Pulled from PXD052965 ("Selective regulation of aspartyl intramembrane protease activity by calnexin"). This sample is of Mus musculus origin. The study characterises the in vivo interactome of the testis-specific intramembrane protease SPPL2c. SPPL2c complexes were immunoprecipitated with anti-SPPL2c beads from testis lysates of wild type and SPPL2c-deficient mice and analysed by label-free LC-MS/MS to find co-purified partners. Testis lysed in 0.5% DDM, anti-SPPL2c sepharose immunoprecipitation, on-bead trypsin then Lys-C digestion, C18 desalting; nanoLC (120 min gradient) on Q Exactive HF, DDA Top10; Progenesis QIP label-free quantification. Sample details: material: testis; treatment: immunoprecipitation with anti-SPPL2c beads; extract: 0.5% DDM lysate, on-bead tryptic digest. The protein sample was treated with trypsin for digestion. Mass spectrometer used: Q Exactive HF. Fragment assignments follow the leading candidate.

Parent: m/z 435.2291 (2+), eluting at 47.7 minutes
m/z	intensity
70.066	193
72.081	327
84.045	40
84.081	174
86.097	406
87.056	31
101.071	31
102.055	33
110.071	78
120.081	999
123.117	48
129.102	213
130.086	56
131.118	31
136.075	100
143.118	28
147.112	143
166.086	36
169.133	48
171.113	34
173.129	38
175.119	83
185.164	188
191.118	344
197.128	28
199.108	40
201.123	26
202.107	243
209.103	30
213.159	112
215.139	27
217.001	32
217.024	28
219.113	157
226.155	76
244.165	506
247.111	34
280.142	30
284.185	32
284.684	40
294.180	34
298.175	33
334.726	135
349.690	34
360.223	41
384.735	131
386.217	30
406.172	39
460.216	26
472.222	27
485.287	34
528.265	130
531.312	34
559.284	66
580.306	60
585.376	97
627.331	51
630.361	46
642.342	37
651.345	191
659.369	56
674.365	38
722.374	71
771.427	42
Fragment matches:
147.112	y1 +K
360.223	y3 +NV
580.306	y5 +GY
651.345	y6 +A
722.374	y7 +A
219.113	b2 +FA
129.102	y1-H2O
130.086	y1-NH3
191.118	a2
406.172	internal AGYN
72.081	V immonium
84.081	K-NH3 immonium
87.056	N immonium
120.081	F immonium
136.075	Y immonium
Top candidate: FAAGYNVK - very likely, 90%
Formula: C41H60N10O11
Calculated mass: 868.4443 Da
Precursor mass error: -0.8 ppm
Backbone bonds with an ion: 5 of 7
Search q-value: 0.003
Precursor neutral mass: 868.444 Da
Order taken from the database: G4-Y5, N6-V7